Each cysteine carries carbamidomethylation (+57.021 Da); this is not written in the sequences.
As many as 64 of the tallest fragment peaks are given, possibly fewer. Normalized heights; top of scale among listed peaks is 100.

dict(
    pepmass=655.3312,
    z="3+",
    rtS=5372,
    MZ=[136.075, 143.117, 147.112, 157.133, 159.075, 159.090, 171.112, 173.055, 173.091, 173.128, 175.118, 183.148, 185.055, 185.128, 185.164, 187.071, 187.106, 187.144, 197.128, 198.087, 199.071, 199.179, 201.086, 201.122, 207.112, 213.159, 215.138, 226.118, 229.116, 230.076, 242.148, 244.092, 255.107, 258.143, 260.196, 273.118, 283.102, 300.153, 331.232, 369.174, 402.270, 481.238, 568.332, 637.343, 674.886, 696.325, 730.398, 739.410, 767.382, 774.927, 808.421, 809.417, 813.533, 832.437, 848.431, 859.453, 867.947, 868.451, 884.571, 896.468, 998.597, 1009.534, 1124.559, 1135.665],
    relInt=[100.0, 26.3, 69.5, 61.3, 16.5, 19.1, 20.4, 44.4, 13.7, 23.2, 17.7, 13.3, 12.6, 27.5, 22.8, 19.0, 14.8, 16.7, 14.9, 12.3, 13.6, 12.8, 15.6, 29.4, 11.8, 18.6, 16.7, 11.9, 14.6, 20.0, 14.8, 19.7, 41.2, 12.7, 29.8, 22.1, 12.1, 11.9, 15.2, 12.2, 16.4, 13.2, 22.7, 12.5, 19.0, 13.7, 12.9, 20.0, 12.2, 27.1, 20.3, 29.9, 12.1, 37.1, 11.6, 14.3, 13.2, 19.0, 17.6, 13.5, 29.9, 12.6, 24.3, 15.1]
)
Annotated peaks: [(147.112, "y1 +K"), (260.196, "y2 +L"), (331.232, "y3 +A"), (402.270, "y4 +A"), (998.597, "y10"), (1135.665, "y11 +H"), (568.332, "y11^2+"), (674.886, "y14^2+ +AAA"), (739.410, "y15^2+ +E"), (774.927, "y16^2+ +A"), (832.437, "y17^2+ +D"), (896.468, "y19^2+ +GA"), (173.055, "b2 +GD"), (230.076, "b3 +G"), (730.398, "y15-H2O^2+"), (859.453, "y18-NH3^2+"), (283.102, "b4-H2O"), (242.148, "VAA internal"), (244.092, "DGA internal")]
Candidate peptides:
  GDGADAEAAAHNAALQVAALK [0.99]
Formula: C82H134N26O30 | Precursor error: -2.1 ppm | Matched intensity: 33% | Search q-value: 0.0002 | Residues whose order the peaks leave open: G1-D2, N12-V17

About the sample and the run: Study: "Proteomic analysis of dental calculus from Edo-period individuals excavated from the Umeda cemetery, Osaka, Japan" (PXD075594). Sample conditions: organism: Homo sapiens; material: dental calculus (archaeological). The protease used was trypsin. Acquisition: HCD on Q Exactive Plus.